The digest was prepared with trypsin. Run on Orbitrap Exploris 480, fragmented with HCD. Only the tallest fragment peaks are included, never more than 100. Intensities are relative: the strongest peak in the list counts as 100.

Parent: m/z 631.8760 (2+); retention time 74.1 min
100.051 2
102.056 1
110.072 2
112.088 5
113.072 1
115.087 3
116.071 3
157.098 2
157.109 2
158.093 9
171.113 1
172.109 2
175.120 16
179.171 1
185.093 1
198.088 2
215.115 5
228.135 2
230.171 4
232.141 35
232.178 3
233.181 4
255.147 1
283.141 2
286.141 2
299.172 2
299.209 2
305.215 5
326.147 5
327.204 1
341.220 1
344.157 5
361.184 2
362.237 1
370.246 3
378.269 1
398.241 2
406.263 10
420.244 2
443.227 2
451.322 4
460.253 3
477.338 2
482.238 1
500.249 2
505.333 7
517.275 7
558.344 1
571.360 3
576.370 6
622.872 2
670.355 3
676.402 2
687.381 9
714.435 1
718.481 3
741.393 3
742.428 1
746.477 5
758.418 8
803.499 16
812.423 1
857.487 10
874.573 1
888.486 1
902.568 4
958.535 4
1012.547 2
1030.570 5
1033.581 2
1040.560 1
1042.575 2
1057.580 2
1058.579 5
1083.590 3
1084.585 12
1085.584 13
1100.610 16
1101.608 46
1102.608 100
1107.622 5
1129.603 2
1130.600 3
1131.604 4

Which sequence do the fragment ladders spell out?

Since the precursor at m/z 631.8760 has charge 2+, its neutral mass is 1261.737 Da.

We read the y series from the C-terminus, starting from water plus a proton (19.018):
y1 175.120: +156.102 = R
y2 232.141: +57.021 = G
y3 361.184: +129.043 = E
y4 460.253: +99.069 = V
y5 517.275: +57.022 = G
y7 687.381: +170.106 = a gap, perhaps A + V, or G + L/I
y8 758.418: +71.037 = A
y9 857.487: +99.069 = V
From: last y ion; to: whole peptide (MH+); difference: 405.26 = T with the terminal +304.21

b ions, from the N-terminus, starting at a proton (1.007):
b1 406.263: +405.256 = T with the terminal +304.21
b2 505.333: +99.070 = V
b3 576.370: +71.037 = A
b5 746.477: +170.107 = a gap, perhaps A + V, or G + L/I
b6 803.499: +57.022 = G
b7 902.568: +99.069 = V
Final b -> MH+ less water: 342.17 = a gap, perhaps R + W

So far the sequence reads [TMTpro]-TVA[170.107]GVEGR, with masses in place of the unread parts.

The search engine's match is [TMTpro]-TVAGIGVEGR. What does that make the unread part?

170.107: GI, 170.106 by calculation
The peptide's calculated mass is 1261.731 Da.

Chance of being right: 99%
Marked peaks:
| m/z | ion |
|---|---|
| 102.06 | imm E |
| 112.09 | imm R-NH3 |
| 157.11 | y1-H2O+ |
| 158.09 | y1-NH3+ |
| 175.12 | y1+ |
| 215.12 | y2-NH3+ |
| 228.14 | int(VAG) |
| 232.14 | y2+ |
| 286.14 | int(GVE) |
| 299.17 | int(AGIG) |
| 305.22 | tag ion |
| 327.20 | int(GIGV) |
| 341.22 | int(VAGI) |
| 344.16 | y3-NH3+ |
| 361.18 | y3+ |
| 378.27 | a1+ |
| 406.26 | b1+ |
| 420.24 | y9-H2O++ |
| 443.23 | y4-NH3+ |
| 460.25 | y4+ |
| 477.34 | a2+ |
| 500.25 | y5-NH3+ |
| 505.33 | b2+ |
| 517.28 | y5+ |
| 576.37 | b3+ |
| 622.87 | p-H2O++ |
| 670.36 | y7-NH3+ |
| 687.38 | y7+ |
| 718.48 | a5+ |
| 741.39 | y8-NH3+ |
| 746.48 | b5+ |
| 758.42 | y8+ |
| 803.50 | b6+ |
| 857.49 | y9+ |
| 874.57 | a7+ |
| 902.57 | b7+ |